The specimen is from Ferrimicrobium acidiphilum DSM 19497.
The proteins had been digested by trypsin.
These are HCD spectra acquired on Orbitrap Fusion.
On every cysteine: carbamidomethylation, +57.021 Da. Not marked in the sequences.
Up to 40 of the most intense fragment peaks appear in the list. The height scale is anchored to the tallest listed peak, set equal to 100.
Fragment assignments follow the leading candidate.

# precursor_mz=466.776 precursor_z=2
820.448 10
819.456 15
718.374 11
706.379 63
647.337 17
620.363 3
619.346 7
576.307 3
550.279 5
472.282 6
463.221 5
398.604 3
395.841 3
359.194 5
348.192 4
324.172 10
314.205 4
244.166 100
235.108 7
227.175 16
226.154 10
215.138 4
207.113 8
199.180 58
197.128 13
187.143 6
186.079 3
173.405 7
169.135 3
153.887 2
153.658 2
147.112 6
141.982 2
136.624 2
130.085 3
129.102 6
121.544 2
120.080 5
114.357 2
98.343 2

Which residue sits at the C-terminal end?
Lysine (K).

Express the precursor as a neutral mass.
931.537 Da; that is (m/z − 1.00728) times 2.

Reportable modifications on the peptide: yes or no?
Yes. The peptide carries the following: deamidation on N6.

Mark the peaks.
y1+ (147.112), y2+ (244.166), y3+ (359.194), y4+ (472.282), y5+ (619.346), y6+ (706.379), y7+ (819.456), b2+ (227.175), b3+ (314.205), y1-H2O+ (129.102), y1-NH3+ (130.085), y2-H2O+ (226.154), a2+ (199.180), int. SF-CO (207.113), int. SF (235.108), int. LSF (348.192), int. SFLN[+0.9840] (463.221), immonium F (120.080)

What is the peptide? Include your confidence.
LLSFLN[+0.9840]PK
ID confidence: confident
Other contenders: nothing close

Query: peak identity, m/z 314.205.
For m/z 314.205, the assignment is b3+: the first 3 residues (LLS), charge 1+.